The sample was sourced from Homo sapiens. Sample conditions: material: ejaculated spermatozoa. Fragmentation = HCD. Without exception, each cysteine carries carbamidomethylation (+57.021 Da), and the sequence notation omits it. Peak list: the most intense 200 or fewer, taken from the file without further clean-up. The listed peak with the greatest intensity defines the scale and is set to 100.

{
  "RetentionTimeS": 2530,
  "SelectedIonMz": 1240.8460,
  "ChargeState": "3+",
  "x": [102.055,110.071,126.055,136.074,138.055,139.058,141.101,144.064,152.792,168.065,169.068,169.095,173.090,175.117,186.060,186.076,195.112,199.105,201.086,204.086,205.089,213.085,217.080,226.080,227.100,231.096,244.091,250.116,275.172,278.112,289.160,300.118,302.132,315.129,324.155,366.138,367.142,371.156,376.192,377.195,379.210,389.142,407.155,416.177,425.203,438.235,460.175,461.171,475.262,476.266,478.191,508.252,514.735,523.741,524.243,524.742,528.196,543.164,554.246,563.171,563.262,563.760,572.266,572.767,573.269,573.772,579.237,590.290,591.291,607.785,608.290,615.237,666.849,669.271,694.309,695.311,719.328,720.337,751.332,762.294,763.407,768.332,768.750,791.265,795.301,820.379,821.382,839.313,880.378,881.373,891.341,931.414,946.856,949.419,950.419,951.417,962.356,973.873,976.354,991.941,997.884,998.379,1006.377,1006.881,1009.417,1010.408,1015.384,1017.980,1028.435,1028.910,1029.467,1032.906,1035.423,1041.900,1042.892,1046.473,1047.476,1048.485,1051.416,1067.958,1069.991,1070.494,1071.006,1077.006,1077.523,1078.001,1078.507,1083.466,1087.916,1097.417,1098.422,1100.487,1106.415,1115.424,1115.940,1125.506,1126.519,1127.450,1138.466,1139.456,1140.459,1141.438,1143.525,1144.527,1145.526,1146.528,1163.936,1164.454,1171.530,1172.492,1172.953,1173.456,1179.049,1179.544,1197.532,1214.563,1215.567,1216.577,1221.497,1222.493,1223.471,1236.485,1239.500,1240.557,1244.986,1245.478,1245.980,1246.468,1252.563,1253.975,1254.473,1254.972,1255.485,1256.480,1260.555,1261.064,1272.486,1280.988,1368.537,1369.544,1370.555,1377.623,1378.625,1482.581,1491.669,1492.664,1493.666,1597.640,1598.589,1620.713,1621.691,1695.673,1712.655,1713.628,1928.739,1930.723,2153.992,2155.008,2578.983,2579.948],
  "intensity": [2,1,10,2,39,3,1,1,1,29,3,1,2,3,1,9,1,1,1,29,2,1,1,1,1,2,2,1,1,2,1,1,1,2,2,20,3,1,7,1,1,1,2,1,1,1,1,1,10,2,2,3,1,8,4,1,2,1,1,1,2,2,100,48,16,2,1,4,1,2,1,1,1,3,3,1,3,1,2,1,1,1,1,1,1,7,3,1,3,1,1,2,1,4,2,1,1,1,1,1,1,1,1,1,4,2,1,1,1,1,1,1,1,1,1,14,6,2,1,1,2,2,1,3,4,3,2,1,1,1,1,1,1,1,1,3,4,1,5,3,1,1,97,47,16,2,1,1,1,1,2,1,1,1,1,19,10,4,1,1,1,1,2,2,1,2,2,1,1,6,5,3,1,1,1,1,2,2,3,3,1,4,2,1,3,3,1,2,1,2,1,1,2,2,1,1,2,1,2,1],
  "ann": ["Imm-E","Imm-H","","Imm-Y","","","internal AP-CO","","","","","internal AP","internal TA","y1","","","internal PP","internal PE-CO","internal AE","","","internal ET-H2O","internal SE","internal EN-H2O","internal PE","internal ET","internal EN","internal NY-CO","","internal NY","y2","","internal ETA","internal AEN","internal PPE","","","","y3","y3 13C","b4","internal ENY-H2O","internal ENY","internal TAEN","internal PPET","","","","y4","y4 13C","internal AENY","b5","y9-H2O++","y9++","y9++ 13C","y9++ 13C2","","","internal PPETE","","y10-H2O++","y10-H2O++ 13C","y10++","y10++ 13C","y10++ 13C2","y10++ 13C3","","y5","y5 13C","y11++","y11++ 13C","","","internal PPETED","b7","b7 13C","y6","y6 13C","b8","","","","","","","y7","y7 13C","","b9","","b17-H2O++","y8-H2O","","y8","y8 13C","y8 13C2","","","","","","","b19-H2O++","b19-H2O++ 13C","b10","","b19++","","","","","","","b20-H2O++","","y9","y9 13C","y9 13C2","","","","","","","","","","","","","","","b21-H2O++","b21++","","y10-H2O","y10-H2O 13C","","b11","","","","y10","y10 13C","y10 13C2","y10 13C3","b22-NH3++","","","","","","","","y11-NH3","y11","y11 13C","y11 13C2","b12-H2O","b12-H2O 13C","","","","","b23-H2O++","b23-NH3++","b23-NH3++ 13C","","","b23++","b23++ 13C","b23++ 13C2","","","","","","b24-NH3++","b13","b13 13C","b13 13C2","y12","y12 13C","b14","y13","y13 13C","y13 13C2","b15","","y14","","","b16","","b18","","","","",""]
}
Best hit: GLAHEGEGEEETENN[Deamidated]DSETAENYAPPETEDVSNR
ID confidence: 55%
Other candidates: GLAHEGEGEEETEN[Deamidated]NDSETAENYAPPETEDVSNR, 40%
Localization is not certain.
Protein: Sperm acrosome membrane-associated protein 1 (SPACA1, Q9HBV2)
Residues: 40-73
Protein's organism: Homo sapiens
Observed mass: 3719.516 Da